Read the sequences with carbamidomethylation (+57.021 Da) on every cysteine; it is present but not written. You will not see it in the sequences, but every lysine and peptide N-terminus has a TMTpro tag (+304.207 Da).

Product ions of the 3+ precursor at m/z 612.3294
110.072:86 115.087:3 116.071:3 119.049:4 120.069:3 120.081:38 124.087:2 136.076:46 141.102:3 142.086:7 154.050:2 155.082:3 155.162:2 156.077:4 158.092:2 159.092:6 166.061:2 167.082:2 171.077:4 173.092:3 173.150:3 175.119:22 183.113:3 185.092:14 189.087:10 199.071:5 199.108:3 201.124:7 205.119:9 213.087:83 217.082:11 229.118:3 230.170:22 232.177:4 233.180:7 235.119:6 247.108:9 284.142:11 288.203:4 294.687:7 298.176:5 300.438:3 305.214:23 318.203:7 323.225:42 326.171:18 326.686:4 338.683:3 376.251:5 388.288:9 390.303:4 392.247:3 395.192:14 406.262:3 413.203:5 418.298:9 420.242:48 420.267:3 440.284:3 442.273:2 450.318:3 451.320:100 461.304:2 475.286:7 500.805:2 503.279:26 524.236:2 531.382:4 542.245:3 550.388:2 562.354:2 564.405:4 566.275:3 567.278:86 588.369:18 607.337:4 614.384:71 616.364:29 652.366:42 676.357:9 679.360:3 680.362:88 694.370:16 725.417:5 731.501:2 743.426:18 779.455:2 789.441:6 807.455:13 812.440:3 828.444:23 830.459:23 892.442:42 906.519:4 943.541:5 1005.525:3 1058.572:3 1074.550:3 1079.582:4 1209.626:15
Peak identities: 451.320 y1, 614.384 y2, 743.426 y3, 830.459 y4, 943.541 y5, 1058.572 y6, 420.242 b1, 567.278 b2, 680.362 b3, 892.442 b5, 1005.525 b6, 725.417 y3-H2O, 812.440 y4-H2O, 503.279 b2-CH4SO, 616.364 b3-CH4SO, 828.444 b5-CH4SO, 1074.550 b7-H2O, 392.247 a1, 652.366 a3, 183.113 LS-H2O internal, 185.092 PD-CO internal, 189.087 SE-CO internal, 199.071 SE-H2O internal, 201.124 LS internal, 213.087 PD internal, 217.082 SE internal, 229.118 DL internal, 326.171 IPD internal, 413.203 PDLS internal, 542.245 PDLSE internal, 136.076 imm. Y, 305.214 tag ion
Candidates:
* DM[Oxidation]IPDLSEYK [0.99]
Precursor mass error: -0.9 ppm
Backbone bonds with an ion: 9 of 9
Protein match: Dynamin-like GTPase OPA1, mitochondrial (OPA1, O60313)
Location: 124-133
Neutral mass: 1833.966 Da

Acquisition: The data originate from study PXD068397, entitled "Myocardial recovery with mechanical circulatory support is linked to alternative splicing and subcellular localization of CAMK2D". Species sampled: Homo sapiens. The proteins had been digested by trypsin. Acquired on Q Exactive HF-X. Fragment m/z values are singly charged equivalents where a charge could be assigned, and as recorded otherwise.